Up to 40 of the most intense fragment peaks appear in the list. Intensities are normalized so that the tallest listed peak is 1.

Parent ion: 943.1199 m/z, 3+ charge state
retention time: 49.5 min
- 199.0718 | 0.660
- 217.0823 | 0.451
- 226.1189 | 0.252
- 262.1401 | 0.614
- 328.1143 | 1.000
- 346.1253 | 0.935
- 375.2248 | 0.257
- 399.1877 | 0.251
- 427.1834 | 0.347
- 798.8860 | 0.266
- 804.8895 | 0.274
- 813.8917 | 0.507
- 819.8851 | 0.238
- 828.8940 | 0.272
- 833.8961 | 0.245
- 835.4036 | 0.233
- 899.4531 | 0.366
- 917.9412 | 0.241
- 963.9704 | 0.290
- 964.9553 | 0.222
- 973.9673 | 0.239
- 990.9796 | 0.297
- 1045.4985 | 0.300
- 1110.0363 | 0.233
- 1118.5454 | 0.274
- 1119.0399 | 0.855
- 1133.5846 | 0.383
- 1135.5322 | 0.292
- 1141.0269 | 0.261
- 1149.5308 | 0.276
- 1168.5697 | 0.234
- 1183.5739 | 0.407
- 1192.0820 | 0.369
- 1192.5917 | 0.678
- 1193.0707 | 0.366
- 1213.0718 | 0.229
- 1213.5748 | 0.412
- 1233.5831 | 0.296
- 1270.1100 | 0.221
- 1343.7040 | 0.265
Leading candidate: ESEVFYELAHQLPLPHNVSSHLDK and a calcium ion in place of two protons (+37.947 Da), position not fixed by the fragments
Reliability: 40%
Neutral mass: 2826.338 Da
What each peak is:
199.0718	b2-H2O
217.0823	b2
262.1401	y2
328.1143	b3-H2O
346.1253	b3
375.2248	y3
427.1834	b4-H2O
899.4531	y8
964.9553	b16^2
1110.0363	y19-NH3^2
1118.5454	y19^2
1149.5308	b20-H2O^2
1183.5739	y20-NH3^2
1192.0820	y20^2
1192.5917	y20^2+i
1343.7040	y12

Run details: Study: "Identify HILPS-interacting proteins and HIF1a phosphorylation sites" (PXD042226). Material from Homo sapiens was analysed. Sample conditions: material: in vitro kinase reaction (recombinant GST-HIF1a); treatment: kinase: PLK1 K82R (kinase-dead control). Protease: trypsin. Precursors were fragmented using HCD; instrument: Q Exactive.